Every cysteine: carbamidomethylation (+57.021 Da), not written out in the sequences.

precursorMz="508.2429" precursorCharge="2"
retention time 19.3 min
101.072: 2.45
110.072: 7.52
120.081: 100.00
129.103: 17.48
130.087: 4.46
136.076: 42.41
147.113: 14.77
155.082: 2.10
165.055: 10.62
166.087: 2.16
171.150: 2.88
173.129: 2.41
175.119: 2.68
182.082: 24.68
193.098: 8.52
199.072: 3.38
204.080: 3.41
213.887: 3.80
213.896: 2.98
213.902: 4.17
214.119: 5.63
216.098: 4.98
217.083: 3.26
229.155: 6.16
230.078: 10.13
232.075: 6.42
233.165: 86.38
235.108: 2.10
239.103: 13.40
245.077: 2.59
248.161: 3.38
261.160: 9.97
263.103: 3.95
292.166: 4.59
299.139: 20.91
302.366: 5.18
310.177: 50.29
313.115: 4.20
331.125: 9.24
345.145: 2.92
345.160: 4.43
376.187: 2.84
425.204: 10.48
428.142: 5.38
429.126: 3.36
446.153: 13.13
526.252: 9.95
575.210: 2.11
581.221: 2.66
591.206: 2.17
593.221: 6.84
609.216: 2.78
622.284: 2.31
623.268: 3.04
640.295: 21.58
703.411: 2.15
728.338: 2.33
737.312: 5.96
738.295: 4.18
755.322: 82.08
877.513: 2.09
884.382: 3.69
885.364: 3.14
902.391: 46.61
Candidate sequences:
1) LFDNTDYK (confidence 0.99)
Elemental formula: C46H66N10O16; Intensity explained: 76%; Measured neutral mass: 1014.471 Da; Termini: one end was not made by the enzyme
Annotated peaks: 120.081: F immonium; 233.165: a2; 755.322: y6; 310.177: y2; 902.391: y7; 136.076: Y immonium; 640.295: y5; 129.103: y1-H2O; 147.113: y1; 446.153: internal DNTD; 425.204: y3; 230.078: internal DN; 261.160: b2; 526.252: y4; 331.125: internal DNT; 737.312: y6-H2O; 216.098: internal NT; 292.166: y2-H2O; 130.087: y1-NH3; 313.115: internal DNT-H2O; 738.295: y6-NH3; 263.103: internal FD; 884.382: y7-H2O; 199.072: internal TD-H2O; 217.083: internal TD; 885.364: y7-NH3; 623.268: y5-NH3; 376.187: b3; 622.284: y5-H2O; 235.108: internal FD-CO

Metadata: The sample originates from Legionella pneumophila. Proteins were digested with trypsin. Setup: Q Exactive, HCD.